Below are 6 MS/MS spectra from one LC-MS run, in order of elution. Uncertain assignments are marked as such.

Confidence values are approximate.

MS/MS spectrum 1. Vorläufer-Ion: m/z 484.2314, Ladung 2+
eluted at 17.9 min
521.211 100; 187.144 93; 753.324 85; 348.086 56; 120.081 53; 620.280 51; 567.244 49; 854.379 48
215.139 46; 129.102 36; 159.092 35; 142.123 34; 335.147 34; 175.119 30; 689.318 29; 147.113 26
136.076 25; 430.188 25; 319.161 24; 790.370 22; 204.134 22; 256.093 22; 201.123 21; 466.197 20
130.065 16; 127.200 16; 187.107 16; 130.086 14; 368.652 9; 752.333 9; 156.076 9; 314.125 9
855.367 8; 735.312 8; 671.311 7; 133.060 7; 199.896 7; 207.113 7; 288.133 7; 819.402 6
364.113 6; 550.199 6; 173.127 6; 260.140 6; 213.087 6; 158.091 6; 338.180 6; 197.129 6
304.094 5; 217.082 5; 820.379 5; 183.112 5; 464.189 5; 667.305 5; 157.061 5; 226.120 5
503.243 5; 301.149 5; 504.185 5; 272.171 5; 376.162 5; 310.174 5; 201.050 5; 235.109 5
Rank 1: ITWTM(ox)N(deam)GK [0.99]
PTMs: oxidation on M5 and deamidation on N6; Monoisotopic mass: 966.4481 Da
Annotation:
521.211 100 "unassigned"; 187.144 93 "a2"; 753.324 85 "y6"; 348.086 56 "unassigned"; 120.081 53 "unassigned"; 620.280 51 "unassigned"; 567.244 49 "y5"; 854.379 48 "y7"
215.139 46 "b2"; 129.102 36 "y1-H2O"; 159.092 35 "imm. W"; 142.123 34 "unassigned"; 335.147 34 "unassigned"; 175.119 30 "unassigned"; 689.318 29 "unassigned"; 147.113 26 "y1"
136.076 25 "unassigned"; 430.188 25 "unassigned"; 319.161 24 "y3"; 790.370 22 "y7-CH4SO"; 204.134 22 "y2"; 256.093 22 "unassigned"; 201.123 21 "unassigned"; 466.197 20 "y4"
130.065 16 "unassigned"; 127.200 16 "unassigned"; 187.107 16 "y2-NH3"; 130.086 14 "y1-NH3"; 368.652 9 "y6-NH3++"; 752.333 9 "unassigned"; 156.076 9 "unassigned"; 314.125 9 "unassigned"
855.367 8 "unassigned"; 735.312 8 "y6-H2O"; 671.311 7 "unassigned"; 133.060 7 "unassigned"; 199.896 7 "unassigned"; 207.113 7 "unassigned"; 288.133 7 "unassigned"; 819.402 6 "unassigned"
364.113 6 "unassigned"; 550.199 6 "int. WTM(ox)N(deam)"; 173.127 6 "unassigned"; 260.140 6 "unassigned"; 213.087 6 "unassigned"; 158.091 6 "unassigned"; 338.180 6 "unassigned"; 197.129 6 "b2-H2O"
304.094 5 "unassigned"; 217.082 5 "unassigned"; 820.379 5 "unassigned"; 183.112 5 "unassigned"; 464.189 5 "unassigned"; 667.305 5 "unassigned"; 157.061 5 "unassigned"; 226.120 5 "unassigned"
503.243 5 "y5-CH4SO"; 301.149 5 "y3-H2O"; 504.185 5 "unassigned"; 272.171 5 "unassigned"; 376.162 5 "unassigned"; 310.174 5 "unassigned"; 201.050 5 "unassigned"; 235.109 5 "unassigned"

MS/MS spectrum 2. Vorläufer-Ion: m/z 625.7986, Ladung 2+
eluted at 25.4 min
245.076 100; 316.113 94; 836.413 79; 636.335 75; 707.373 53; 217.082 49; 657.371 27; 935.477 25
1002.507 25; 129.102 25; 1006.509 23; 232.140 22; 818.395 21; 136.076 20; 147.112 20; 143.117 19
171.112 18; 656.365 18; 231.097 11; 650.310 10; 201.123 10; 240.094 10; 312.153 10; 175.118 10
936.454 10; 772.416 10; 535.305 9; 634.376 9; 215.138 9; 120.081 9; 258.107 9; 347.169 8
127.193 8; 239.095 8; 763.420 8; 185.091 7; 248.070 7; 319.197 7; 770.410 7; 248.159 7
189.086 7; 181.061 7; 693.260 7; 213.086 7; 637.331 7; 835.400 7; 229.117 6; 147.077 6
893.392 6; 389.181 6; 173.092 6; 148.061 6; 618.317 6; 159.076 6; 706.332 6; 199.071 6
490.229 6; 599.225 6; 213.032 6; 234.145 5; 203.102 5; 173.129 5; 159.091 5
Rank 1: DEAVEAPGYATK [0.99]
PTMs: none; Monoisotopic mass: 1249.5826 Da
Annotation:
245.076 100 "b2"; 316.113 94 "b3"; 836.413 79 "y8"; 636.335 75 "y6"; 707.373 53 "y7"; 217.082 49 "a2"; 657.371 27 "unassigned"; 935.477 25 "y9"
1002.507 25 "unassigned"; 129.102 25 "y1-H2O"; 1006.509 23 "y10"; 232.140 22 "unassigned"; 818.395 21 "y8-H2O"; 136.076 20 "imm. Y"; 147.112 20 "y1"; 143.117 19 "int. AV-CO"
171.112 18 "int. AV"; 656.365 18 "unassigned"; 231.097 11 "unassigned"; 650.310 10 "unassigned"; 201.123 10 "int. VE-CO"; 240.094 10 "unassigned"; 312.153 10 "unassigned"; 175.118 10 "unassigned"
936.454 10 "unassigned"; 772.416 10 "unassigned"; 535.305 9 "unassigned"; 634.376 9 "unassigned"; 215.138 9 "unassigned"; 120.081 9 "unassigned"; 258.107 9 "unassigned"; 347.169 8 "unassigned"
127.193 8 "unassigned"; 239.095 8 "unassigned"; 763.420 8 "unassigned"; 185.091 7 "unassigned"; 248.070 7 "unassigned"; 319.197 7 "y3"; 770.410 7 "unassigned"; 248.159 7 "y2"
189.086 7 "unassigned"; 181.061 7 "unassigned"; 693.260 7 "unassigned"; 213.086 7 "unassigned"; 637.331 7 "unassigned"; 835.400 7 "unassigned"; 229.117 6 "int. VE"; 147.077 6 "unassigned"
893.392 6 "unassigned"; 389.181 6 "int. APGY"; 173.092 6 "int. AT"; 148.061 6 "unassigned"; 618.317 6 "y6-H2O"; 159.076 6 "unassigned"; 706.332 6 "unassigned"; 199.071 6 "unassigned"
490.229 6 "int. PGYAT"; 599.225 6 "unassigned"; 213.032 6 "unassigned"; 234.145 5 "unassigned"; 203.102 5 "unassigned"; 173.129 5 "unassigned"; 159.091 5 "unassigned"

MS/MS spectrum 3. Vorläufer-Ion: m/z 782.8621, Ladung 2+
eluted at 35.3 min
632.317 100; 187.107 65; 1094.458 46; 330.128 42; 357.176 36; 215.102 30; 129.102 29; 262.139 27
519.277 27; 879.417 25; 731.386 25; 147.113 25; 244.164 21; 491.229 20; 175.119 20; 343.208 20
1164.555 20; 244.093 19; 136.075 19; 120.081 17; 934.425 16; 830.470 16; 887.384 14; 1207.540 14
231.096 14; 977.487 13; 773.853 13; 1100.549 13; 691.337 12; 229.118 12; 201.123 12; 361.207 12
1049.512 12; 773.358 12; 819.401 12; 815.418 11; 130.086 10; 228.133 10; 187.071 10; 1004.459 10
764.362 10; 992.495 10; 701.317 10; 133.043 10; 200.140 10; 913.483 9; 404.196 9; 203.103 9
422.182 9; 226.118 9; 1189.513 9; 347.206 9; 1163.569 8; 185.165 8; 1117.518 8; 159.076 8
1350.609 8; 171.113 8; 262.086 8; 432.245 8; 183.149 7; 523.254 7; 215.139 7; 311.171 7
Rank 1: LGGFSNTGEGGEDPAR at M+1 [0.75]
Annotation:
632.317 100 "unassigned"; 187.107 65 "unassigned"; 1094.458 46 "unassigned"; 330.128 42 "unassigned"; 357.176 36 "unassigned"; 215.102 30 "unassigned"; 129.102 29 "unassigned"; 262.139 27 "unassigned"
519.277 27 "unassigned"; 879.417 25 "unassigned"; 731.386 25 "unassigned"; 147.113 25 "unassigned"; 244.164 21 "unassigned"; 491.229 20 "unassigned"; 175.119 20 "y1"; 343.208 20 "y3"
1164.555 20 "unassigned"; 244.093 19 "unassigned"; 136.075 19 "unassigned"; 120.081 17 "imm. F"; 934.425 16 "unassigned"; 830.470 16 "unassigned"; 887.384 14 "y9"; 1207.540 14 "unassigned"
231.096 14 "unassigned"; 977.487 13 "unassigned"; 773.853 13 "p-NH3++"; 1100.549 13 "unassigned"; 691.337 12 "unassigned"; 229.118 12 "unassigned"; 201.123 12 "unassigned"; 361.207 12 "unassigned"
1049.512 12 "unassigned"; 773.358 12 "p-H2O++"; 819.401 12 "unassigned"; 815.418 11 "unassigned"; 130.086 10 "unassigned"; 228.133 10 "b3"; 187.071 10 "unassigned"; 1004.459 10 "unassigned"
764.362 10 "unassigned"; 992.495 10 "unassigned"; 701.317 10 "y7"; 133.043 10 "unassigned"; 200.140 10 "a3"; 913.483 9 "unassigned"; 404.196 9 "unassigned"; 203.103 9 "unassigned"
422.182 9 "unassigned"; 226.118 9 "unassigned"; 1189.513 9 "y12"; 347.206 9 "unassigned"; 1163.569 8 "unassigned"; 185.165 8 "unassigned"; 1117.518 8 "unassigned"; 159.076 8 "unassigned"
1350.609 8 "unassigned"; 171.113 8 "b2"; 262.086 8 "unassigned"; 432.245 8 "unassigned"; 183.149 7 "unassigned"; 523.254 7 "unassigned"; 215.139 7 "unassigned"; 311.171 7 "unassigned"

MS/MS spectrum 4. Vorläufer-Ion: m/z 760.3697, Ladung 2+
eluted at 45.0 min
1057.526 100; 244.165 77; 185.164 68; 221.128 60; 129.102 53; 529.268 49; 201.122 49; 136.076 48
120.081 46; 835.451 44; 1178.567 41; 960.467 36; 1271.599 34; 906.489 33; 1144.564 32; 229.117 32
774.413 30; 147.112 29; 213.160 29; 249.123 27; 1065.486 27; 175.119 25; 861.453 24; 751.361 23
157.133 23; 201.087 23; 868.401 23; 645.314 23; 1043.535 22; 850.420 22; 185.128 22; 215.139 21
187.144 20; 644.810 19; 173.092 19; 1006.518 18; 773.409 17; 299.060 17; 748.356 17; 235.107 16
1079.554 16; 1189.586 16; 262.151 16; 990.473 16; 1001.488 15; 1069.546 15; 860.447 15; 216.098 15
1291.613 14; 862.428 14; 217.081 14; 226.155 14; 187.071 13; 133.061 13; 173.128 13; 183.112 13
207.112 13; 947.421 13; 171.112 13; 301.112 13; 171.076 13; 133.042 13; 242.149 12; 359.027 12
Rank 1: EVFSPGEAEVTQAR [0.75]
Annotation:
1057.526 100 "y10"; 244.165 77 "unassigned"; 185.164 68 "unassigned"; 221.128 60 "unassigned"; 129.102 53 "unassigned"; 529.268 49 "y10++"; 201.122 49 "a2"; 136.076 48 "unassigned"
120.081 46 "imm. F"; 835.451 44 "unassigned"; 1178.567 41 "unassigned"; 960.467 36 "y9"; 1271.599 34 "unassigned"; 906.489 33 "unassigned"; 1144.564 32 "y11"; 229.117 32 "b2"
774.413 30 "y7"; 147.112 29 "unassigned"; 213.160 29 "unassigned"; 249.123 27 "unassigned"; 1065.486 27 "unassigned"; 175.119 25 "y1"; 861.453 24 "unassigned"; 751.361 23 "p-H2O++"
157.133 23 "unassigned"; 201.087 23 "unassigned"; 868.401 23 "unassigned"; 645.314 23 "unassigned"; 1043.535 22 "unassigned"; 850.420 22 "unassigned"; 185.128 22 "unassigned"; 215.139 21 "unassigned"
187.144 20 "unassigned"; 644.810 19 "unassigned"; 173.092 19 "unassigned"; 1006.518 18 "unassigned"; 773.409 17 "unassigned"; 299.060 17 "unassigned"; 748.356 17 "unassigned"; 235.107 16 "unassigned"
1079.554 16 "unassigned"; 1189.586 16 "unassigned"; 262.151 16 "unassigned"; 990.473 16 "unassigned"; 1001.488 15 "unassigned"; 1069.546 15 "unassigned"; 860.447 15 "unassigned"; 216.098 15 "unassigned"
1291.613 14 "y12"; 862.428 14 "unassigned"; 217.081 14 "unassigned"; 226.155 14 "unassigned"; 187.071 13 "unassigned"; 133.061 13 "unassigned"; 173.128 13 "unassigned"; 183.112 13 "unassigned"
207.112 13 "unassigned"; 947.421 13 "unassigned"; 171.112 13 "unassigned"; 301.112 13 "unassigned"; 171.076 13 "unassigned"; 133.042 13 "unassigned"; 242.149 12 "unassigned"; 359.027 12 "unassigned"

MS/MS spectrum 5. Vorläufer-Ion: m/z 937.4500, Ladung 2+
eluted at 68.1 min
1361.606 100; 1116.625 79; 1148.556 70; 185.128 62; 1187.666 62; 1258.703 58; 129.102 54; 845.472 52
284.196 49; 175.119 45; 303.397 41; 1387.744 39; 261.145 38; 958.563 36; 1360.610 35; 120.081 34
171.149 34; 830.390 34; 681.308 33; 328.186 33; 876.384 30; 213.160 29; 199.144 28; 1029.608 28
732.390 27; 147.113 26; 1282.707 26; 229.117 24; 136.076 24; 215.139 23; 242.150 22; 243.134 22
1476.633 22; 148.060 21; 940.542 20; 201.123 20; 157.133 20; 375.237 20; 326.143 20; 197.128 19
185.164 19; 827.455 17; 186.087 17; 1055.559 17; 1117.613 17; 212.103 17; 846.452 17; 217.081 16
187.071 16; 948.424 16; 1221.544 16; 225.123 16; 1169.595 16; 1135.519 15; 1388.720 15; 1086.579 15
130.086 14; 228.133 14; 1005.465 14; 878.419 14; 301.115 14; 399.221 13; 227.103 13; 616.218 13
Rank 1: ALVLDPEEC(cam)DIEELAR at M+2 [0.50]
Annotation:
1361.606 100 "y11 iso1"; 1116.625 79 "unassigned"; 1148.556 70 "unassigned"; 185.128 62 "b2"; 1187.666 62 "unassigned"; 1258.703 58 "unassigned"; 129.102 54 "unassigned"; 845.472 52 "unassigned"
284.196 49 "b3"; 175.119 45 "y1"; 303.397 41 "unassigned"; 1387.744 39 "unassigned"; 261.145 38 "unassigned"; 958.563 36 "unassigned"; 1360.610 35 "y11"; 120.081 34 "unassigned"
171.149 34 "unassigned"; 830.390 34 "unassigned"; 681.308 33 "unassigned"; 328.186 33 "unassigned"; 876.384 30 "unassigned"; 213.160 29 "unassigned"; 199.144 28 "unassigned"; 1029.608 28 "unassigned"
732.390 27 "unassigned"; 147.113 26 "unassigned"; 1282.707 26 "unassigned"; 229.117 24 "unassigned"; 136.076 24 "unassigned"; 215.139 23 "unassigned"; 242.150 22 "unassigned"; 243.134 22 "unassigned"
1476.633 22 "unassigned"; 148.060 21 "unassigned"; 940.542 20 "unassigned"; 201.123 20 "unassigned"; 157.133 20 "a2"; 375.237 20 "unassigned"; 326.143 20 "unassigned"; 197.128 19 "unassigned"
185.164 19 "unassigned"; 827.455 17 "unassigned"; 186.087 17 "unassigned"; 1055.559 17 "unassigned"; 1117.613 17 "unassigned"; 212.103 17 "unassigned"; 846.452 17 "unassigned"; 217.081 16 "unassigned"
187.071 16 "unassigned"; 948.424 16 "unassigned"; 1221.544 16 "unassigned"; 225.123 16 "unassigned"; 1169.595 16 "unassigned"; 1135.519 15 "unassigned"; 1388.720 15 "unassigned"; 1086.579 15 "unassigned"
130.086 14 "unassigned"; 228.133 14 "unassigned"; 1005.465 14 "y8"; 878.419 14 "unassigned"; 301.115 14 "unassigned"; 399.221 13 "unassigned"; 227.103 13 "unassigned"; 616.218 13 "unassigned"

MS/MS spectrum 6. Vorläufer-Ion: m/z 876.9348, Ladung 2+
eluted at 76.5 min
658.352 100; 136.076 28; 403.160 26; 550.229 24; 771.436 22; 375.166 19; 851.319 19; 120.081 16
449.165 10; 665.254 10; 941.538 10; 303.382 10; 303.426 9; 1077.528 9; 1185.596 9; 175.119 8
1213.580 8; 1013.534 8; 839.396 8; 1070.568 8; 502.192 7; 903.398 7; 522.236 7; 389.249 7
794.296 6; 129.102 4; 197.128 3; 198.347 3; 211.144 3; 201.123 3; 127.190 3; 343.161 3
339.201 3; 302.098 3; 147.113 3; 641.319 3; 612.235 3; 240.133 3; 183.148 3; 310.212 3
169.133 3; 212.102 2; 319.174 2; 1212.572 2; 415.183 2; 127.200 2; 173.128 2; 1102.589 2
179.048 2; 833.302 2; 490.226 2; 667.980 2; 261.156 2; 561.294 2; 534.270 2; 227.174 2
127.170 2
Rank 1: QAGYFDEGLIPGDLTR at M+1 [0.98]
PTMs: none; Monoisotopic mass: 1750.8526 Da
Annotation:
658.352 100 "y6"; 136.076 28 "imm. Y"; 403.160 26 "b4-NH3"; 550.229 24 "b5-NH3"; 771.436 22 "y7"; 375.166 19 "unassigned"; 851.319 19 "b8-NH3"; 120.081 16 "imm. F"
449.165 10 "int. FDEG"; 665.254 10 "b6-NH3"; 941.538 10 "y9"; 303.382 10 "unassigned"; 303.426 9 "unassigned"; 1077.528 9 "unassigned"; 1185.596 9 "y11"; 175.119 8 "y1"
1213.580 8 "unassigned"; 1013.534 8 "unassigned"; 839.396 8 "unassigned"; 1070.568 8 "y10"; 502.192 7 "unassigned"; 903.398 7 "unassigned"; 522.236 7 "unassigned"; 389.249 7 "y3"
794.296 6 "b7-NH3"; 129.102 4 "unassigned"; 197.128 3 "unassigned"; 198.347 3 "unassigned"; 211.144 3 "int. IP"; 201.123 3 "unassigned"; 127.190 3 "unassigned"; 343.161 3 "unassigned"
339.201 3 "unassigned"; 302.098 3 "int. DEG"; 147.113 3 "unassigned"; 641.319 3 "y6-NH3"; 612.235 3 "unassigned"; 240.133 3 "unassigned"; 183.148 3 "int. IP-CO"; 310.212 3 "unassigned"
169.133 3 "unassigned"; 212.102 2 "unassigned"; 319.174 2 "unassigned"; 1212.572 2 "unassigned"; 415.183 2 "int. DEGL"; 127.200 2 "unassigned"; 173.128 2 "unassigned"; 1102.589 2 "unassigned"
179.048 2 "unassigned"; 833.302 2 "unassigned"; 490.226 2 "unassigned"; 667.980 2 "unassigned"; 261.156 2 "unassigned"; 561.294 2 "y5"; 534.270 2 "unassigned"; 227.174 2 "int. LI"
127.170 2 "unassigned"

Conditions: Peptides were produced with trypsin as the protease. Fragmentation technique: HCD.